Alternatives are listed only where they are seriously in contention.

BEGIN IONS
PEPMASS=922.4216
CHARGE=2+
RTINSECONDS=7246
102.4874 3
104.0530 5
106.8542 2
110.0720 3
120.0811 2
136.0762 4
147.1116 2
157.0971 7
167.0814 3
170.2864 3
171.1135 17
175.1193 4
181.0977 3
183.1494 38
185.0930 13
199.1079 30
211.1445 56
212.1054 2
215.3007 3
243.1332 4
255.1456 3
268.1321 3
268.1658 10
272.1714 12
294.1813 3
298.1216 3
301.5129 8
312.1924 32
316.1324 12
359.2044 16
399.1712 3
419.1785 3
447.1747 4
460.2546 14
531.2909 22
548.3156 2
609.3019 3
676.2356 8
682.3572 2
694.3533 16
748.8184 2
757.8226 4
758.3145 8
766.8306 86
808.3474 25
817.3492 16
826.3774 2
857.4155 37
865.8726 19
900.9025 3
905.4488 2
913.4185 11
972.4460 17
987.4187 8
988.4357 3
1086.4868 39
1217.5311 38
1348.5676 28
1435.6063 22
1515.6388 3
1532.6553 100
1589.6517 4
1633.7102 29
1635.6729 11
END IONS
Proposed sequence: LPTPSMMNDYYATSPR
Certainty: 99%
Modified residues: none | Chemical formula: C80H122N20O26S2 | Explained intensity: 90% | Cleavages seen: 15 of 15 | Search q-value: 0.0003 | Observed mass: 1842.829 Da
Assigned peaks:
104.05: immonium M
136.08: immonium Y
157.10: internal PS-CO
167.08: internal PS-H2O
171.11: internal PT-CO
175.12: y1+
181.10: internal PT-H2O
183.15: a2+
185.09: internal PS
199.11: internal PT
211.14: b2+
255.15: y2-NH3+
272.17: y2+
294.18: b3-H2O+
298.12: internal PSM-H2O
312.19: b3+
316.13: internal PSM
359.20: y3+
447.17: internal PSMM
460.25: y4+
531.29: y5+
609.30: b6-H2O+
694.35: y6+
757.82: y13-H2O++
758.31: y13-NH3++
766.83: y13++
808.35: y14-H2O++
817.35: y14++
857.42: y7+
865.87: y15++
913.42: precursor-H2O++
972.45: y8+
987.42: b9+
1086.49: y9+
1217.53: y10+
1348.57: y11+
1435.61: y12+
1515.64: y13-NH3+
1532.66: y13+
1633.71: y14+

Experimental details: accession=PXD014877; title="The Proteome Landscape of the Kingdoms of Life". Conditions of this sample: organism: Gallus gallus; fraction: high-pH fraction 7. Proteolysis: trypsin. Fragmentation was carried out by HCD, with Q Exactive as the instrument.